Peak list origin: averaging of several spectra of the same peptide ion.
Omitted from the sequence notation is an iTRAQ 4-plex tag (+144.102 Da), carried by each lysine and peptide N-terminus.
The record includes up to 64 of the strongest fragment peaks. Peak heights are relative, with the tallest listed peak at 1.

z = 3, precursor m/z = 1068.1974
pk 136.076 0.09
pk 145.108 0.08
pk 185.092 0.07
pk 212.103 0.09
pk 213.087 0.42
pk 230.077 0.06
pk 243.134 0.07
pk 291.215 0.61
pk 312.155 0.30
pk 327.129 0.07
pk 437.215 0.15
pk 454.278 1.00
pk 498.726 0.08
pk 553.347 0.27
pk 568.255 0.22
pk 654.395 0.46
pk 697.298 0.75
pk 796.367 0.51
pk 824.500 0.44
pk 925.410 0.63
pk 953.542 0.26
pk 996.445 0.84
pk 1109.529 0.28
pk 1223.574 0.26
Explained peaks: 136.08 [immonium Y]; 145.11 [cleaved tag]; 185.09 [PD-CO internal]; 212.10 [NP internal]; 213.09 [PD internal]; 230.08 [DN internal]; 243.13 [IE internal]; 291.22 [y1]; 312.16 [PDV internal]; 327.13 [NPD internal]; 437.22 [b2]; 454.28 [y2]; 553.35 [y3]; 568.26 [b3]; 654.40 [y4]; 697.30 [b4]; 796.37 [b5]; 824.50 [y6]; 925.41 [b6]; 953.54 [y7]; 996.45 [b7]; 1109.53 [b8]; 1223.57 [b9]
Leading candidate: EYMEVEALNPDVIEDNMLEGLTVYK (99%)
Modifications: only the fixed ones | Theoretical neutral mass: 3201.5705 Da | Matched intensity: 99% | Cleavages seen: 14 of 24

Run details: Taxonomy: Plasmodium falciparum. Fragmentation was carried out by HCD.